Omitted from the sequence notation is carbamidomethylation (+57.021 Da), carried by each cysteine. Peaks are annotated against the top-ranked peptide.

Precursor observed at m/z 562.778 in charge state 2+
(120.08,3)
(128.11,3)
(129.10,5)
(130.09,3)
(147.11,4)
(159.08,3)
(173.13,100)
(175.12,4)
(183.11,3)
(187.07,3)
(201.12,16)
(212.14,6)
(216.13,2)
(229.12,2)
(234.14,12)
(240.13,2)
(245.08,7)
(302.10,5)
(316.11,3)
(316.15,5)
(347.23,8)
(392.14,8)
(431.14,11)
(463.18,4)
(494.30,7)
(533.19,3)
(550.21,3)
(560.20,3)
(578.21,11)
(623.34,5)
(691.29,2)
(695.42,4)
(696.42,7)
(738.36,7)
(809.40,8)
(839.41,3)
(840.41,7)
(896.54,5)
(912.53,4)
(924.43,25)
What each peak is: 120.08: imm F; 129.10: y1-H2O; 130.09: y1-NH3; 147.11: y1; 159.08: int. DA-CO; 173.13: a2; 183.11: b2-H2O; 187.07: int. DA; 201.12: b2; 216.13: y2-H2O; 229.12: int. LD; 234.14: y2; 245.08: int. DE; 302.10: int. DAD; 316.11: int. ADE; 316.15: b3; 347.23: y3; 392.14: int. DEF; 431.14: int. DADE; 463.18: int. ADEF; 494.30: y4; 623.34: y5; 738.36: y6; 809.40: y7; 924.43: y8
Potential peptides:
1) SLDADEFISK: 99%
Formula: C49H77N11O19
Monoisotopic mass: 1123.5397 Da

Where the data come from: Biological source: Helicobacter cinaedi CCUG 18818 = ATCC BAA-847. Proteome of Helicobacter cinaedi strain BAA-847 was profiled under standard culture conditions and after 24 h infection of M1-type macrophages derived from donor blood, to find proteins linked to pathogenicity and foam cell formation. The sample: strain: ATCC BAA-847. Digestion protease: trypsin. Instrument | Q Exactive HF.